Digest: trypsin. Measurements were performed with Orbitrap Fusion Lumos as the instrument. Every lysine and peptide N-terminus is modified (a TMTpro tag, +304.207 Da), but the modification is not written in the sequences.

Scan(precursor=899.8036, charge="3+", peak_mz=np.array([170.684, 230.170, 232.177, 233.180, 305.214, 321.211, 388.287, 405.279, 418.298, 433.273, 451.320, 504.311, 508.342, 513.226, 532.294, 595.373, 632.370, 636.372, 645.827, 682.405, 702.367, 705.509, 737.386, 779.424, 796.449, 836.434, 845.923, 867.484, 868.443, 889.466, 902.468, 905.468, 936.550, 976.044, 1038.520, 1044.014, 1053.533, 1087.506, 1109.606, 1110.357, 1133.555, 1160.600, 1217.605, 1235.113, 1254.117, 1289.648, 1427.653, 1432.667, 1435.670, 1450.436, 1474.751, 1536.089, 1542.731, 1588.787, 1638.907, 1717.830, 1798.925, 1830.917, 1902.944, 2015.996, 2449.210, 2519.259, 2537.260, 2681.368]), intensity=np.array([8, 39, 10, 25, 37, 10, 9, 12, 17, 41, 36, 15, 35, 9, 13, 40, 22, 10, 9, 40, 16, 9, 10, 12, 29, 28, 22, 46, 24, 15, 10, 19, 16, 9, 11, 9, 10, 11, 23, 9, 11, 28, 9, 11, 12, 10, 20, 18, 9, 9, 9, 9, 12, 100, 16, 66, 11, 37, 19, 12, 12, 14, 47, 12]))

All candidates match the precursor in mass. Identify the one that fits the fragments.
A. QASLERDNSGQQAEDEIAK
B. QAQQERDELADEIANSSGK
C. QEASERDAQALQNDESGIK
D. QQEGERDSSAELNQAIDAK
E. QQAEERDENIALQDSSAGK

QAQQERDELADEIANSSGK, choice B. Count of matched b and y ions: 3 for A, 18 for B, 2 for C, 2 for D and 7 for E.

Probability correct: 99%
Peak labels: 451.320 y1, 508.342 y2, 595.373 y3, 682.405 y4, 796.449 y5, 867.484 y6, 1109.606 y8, 433.273 b1, 504.311 b2, 632.370 b3, 889.466 b5, 1160.600 b7, 1289.648 b8, 737.386 b10++, 1588.787 b11, 1717.830 b12, 1830.917 b13, 2015.996 b15, 779.424 y5-NH3, 405.279 a1, 305.214 intact tag